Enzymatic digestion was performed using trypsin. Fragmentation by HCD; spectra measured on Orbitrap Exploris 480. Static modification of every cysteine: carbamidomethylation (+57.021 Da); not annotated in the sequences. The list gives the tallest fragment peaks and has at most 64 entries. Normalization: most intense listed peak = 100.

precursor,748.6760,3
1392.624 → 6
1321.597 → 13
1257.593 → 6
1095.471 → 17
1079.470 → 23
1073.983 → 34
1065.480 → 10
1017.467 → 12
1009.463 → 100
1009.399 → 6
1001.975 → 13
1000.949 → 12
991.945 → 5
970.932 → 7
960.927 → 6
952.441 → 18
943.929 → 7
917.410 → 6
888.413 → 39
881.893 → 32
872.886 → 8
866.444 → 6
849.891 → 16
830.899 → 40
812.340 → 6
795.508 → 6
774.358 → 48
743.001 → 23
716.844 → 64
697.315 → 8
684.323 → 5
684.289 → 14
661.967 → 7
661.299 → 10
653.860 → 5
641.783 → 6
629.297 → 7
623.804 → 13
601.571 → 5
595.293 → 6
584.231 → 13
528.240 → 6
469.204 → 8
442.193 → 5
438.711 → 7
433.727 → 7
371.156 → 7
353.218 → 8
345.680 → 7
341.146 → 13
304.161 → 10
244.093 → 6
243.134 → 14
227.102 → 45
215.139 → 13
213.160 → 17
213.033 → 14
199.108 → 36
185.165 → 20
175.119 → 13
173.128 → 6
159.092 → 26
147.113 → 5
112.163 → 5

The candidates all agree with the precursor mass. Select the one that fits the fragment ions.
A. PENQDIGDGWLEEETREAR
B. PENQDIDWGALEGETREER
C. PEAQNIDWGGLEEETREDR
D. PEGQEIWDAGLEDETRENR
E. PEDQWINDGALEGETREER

PENQDIDWGALEGETREER, candidate B. How many b and y ions match? 12 for A, 20 for B, 4 for C, 4 for D and 10 for E.

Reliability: firm, 99%
Annotated peaks: 175.119: y1; 304.161: y2; 345.680: y5^2; 438.711: y7^2; 595.293: y10^2; 623.804: y11^2; 716.844: y12^2; 774.358: y13^2; 830.899: y14^2; 888.413: y15^2; 952.441: y16^2; 1009.463: y17^2; 1073.983: y18^2; 227.102: b2; 341.146: b3; 469.204: b4; 584.231: b5; 697.315: b6; 812.340: b7; 970.932: b17^2; 943.929: y16-NH3^2; 1000.949: y17-NH3^2; 1065.480: y18-NH3^2; 199.108: a2; 743.001: prec-NH3^3; 215.139: internal LE-CO; 243.134: internal LE; 244.093: internal EN; 159.092: imm(W)